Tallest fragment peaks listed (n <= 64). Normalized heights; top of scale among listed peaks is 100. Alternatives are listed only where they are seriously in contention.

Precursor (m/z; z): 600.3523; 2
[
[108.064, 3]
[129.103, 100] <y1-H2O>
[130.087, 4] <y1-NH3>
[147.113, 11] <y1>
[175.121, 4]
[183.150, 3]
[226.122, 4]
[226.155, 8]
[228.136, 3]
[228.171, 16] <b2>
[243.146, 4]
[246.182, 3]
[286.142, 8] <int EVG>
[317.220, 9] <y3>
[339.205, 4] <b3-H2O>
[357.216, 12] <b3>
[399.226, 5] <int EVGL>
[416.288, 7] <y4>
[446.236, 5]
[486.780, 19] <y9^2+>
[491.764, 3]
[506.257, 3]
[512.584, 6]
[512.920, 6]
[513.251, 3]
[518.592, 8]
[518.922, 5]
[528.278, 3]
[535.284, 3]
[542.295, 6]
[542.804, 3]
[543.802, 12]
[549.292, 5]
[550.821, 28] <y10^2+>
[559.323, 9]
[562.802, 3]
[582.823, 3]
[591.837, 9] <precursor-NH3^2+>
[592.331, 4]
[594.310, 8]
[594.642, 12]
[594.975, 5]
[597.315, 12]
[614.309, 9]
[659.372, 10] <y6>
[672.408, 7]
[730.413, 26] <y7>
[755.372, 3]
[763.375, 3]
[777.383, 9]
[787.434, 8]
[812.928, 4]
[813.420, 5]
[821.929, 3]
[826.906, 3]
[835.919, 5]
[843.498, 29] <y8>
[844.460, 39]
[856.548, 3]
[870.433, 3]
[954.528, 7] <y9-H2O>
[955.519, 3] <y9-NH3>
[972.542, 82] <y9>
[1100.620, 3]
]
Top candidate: VKEIANEVGLK, probability 0.90
Mods: none
Molecular formula: C53H94N14O17
Theoretical neutral mass: 1198.6921 Da
Matched intensity: 60%
Backbone bonds with an ion: 8 of 10
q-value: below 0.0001
Taxon: Methanococcus maripaludis
Precursor neutral mass: 1198.690 Da
Residues whose order the peaks leave open: N6-E7, G9-L10
Likely co-fragmented peptide: INKGDILAAER, charge 2, m/z 600.34; its peaks: y1 175.121, b2 228.136, y4 446.236, b5 528.278, y5 559.323, y6 672.408, y7 787.434, y8 844.460

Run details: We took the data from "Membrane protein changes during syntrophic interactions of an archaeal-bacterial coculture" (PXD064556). The study's record names Nitratidesulfovibrio vulgaris str. Hildenborough and Methanococcus maripaludis S2. Proteolysis: trypsin. Instrument: Orbitrap Exploris 480, HCD.